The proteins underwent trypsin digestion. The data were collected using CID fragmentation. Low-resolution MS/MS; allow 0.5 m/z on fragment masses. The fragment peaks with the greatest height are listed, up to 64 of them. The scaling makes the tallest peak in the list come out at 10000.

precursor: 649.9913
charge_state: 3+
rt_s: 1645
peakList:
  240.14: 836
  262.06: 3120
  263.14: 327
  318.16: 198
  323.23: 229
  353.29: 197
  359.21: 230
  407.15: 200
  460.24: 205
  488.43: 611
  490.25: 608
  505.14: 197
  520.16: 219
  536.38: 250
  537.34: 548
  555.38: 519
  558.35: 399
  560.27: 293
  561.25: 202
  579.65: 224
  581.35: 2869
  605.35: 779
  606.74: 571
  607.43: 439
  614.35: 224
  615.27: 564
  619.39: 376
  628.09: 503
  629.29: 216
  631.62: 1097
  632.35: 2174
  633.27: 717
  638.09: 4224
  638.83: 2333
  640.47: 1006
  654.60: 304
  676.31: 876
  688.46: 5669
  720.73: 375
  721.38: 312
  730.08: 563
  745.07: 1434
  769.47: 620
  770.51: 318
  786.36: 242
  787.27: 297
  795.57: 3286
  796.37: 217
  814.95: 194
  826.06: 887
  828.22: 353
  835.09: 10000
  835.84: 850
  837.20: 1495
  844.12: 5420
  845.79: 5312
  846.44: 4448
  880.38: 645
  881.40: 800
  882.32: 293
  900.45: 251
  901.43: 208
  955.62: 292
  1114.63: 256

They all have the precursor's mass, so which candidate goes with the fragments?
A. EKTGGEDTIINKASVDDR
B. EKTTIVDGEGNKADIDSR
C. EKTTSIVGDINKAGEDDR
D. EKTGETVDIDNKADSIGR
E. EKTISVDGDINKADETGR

Choice B, EKTTIVDGEGNKADIDSR.

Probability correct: 99%
Annotated peaks: b2-H2O (240.14), y2 (262.06), b4 (460.24), y9++ (488.43), y4 (490.25), y11++ (581.35), y5 (605.35), y12++ (638.83), y6 (676.31), y13++ (688.46), y14++ (745.07), y15++ (795.57), b16-H2O++ (835.09), y16-H2O++ or y16-NH3++ (837.20), b16++ (844.12), y16++ (845.79), y8-H2O (900.45)